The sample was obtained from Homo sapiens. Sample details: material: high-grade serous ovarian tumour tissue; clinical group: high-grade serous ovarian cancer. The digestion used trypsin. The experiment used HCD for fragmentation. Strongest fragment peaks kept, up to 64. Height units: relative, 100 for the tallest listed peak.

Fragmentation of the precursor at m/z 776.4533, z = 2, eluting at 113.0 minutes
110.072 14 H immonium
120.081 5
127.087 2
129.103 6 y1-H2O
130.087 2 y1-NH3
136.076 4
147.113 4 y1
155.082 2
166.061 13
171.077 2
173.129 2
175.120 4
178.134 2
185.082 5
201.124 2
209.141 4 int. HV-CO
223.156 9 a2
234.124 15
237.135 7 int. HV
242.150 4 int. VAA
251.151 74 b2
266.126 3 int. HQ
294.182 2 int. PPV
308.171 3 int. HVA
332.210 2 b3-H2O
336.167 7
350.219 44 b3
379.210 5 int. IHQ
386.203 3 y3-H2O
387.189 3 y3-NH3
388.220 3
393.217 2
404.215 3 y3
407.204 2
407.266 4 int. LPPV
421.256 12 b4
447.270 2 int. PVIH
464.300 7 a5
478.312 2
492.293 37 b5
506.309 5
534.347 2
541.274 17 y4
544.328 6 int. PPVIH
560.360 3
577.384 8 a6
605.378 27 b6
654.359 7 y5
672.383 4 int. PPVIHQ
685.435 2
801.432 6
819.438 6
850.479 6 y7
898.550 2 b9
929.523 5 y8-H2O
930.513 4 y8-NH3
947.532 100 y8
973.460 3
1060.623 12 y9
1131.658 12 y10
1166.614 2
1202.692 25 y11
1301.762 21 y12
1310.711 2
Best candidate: LHVAALPPVIHQEK (confidence 0.99)
Mods: none | Molecular formula: C72H118N20O18 | Calculated mass: 1550.8933 Da | Bond coverage: 10 of 13 | Protein: Matrix-remodeling-associated protein 5 (MXRA5, Q9NR99) | Residues: 2040-2053 | Observed mass: 1550.892 Da